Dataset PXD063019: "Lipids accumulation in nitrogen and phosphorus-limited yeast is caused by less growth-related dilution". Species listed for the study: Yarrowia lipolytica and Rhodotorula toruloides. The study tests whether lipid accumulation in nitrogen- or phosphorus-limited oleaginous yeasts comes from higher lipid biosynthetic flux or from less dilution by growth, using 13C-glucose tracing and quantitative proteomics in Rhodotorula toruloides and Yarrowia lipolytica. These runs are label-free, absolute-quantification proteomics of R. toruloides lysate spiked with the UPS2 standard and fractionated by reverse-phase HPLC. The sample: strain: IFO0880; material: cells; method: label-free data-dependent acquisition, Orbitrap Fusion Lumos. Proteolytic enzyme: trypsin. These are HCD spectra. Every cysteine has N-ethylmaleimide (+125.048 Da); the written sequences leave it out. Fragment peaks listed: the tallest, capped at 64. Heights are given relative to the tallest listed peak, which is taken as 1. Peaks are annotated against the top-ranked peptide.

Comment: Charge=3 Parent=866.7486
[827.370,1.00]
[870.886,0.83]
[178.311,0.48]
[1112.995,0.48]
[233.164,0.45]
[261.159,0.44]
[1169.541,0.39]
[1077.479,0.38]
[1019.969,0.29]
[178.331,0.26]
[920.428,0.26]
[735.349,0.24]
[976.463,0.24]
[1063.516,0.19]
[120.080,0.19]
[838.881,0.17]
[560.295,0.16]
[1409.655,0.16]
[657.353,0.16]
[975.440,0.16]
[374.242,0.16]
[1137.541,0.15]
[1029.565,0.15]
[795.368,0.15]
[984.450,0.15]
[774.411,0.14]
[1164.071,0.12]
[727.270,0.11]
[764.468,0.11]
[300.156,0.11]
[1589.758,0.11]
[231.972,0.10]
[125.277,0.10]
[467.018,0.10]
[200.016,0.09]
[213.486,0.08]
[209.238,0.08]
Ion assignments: F immonium (120.08), a2 (233.16), b2 (261.16), int(LAD) (300.16), b3 (374.24), y4 (560.30), y15-CH4SO^2+ (795.37), y15^2+ (827.37), y16^2+ (870.89), y17^2+ (920.43), y18-H2O^2+ (975.44), y18^2+ (984.45), y19^2+ (1019.97), y9 (1063.52), y20^2+ (1077.48), y21^2+ (1113.00), y22-CH4SO^2+ (1137.54), y22^2+ (1169.54), y13 (1409.66)
Proposed peptides: {"FLLADAQVSPM[Oxidation]GGTMSSDTIFHTR": 0.85, "FLLADAQVSPMGGTM[Oxidation]SSDTIFHTR": 0.15}
The doubt is over which residue is modified.
Modifications: oxidation on M11
Molecular formula: C112H176N30O37S2
Explained intensity: 68%
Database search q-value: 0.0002
Observed mass: 2597.224 Da
Residues the ladder does not order: F1-L2, P10-M11, G12-M15, S16-I20, F21-R24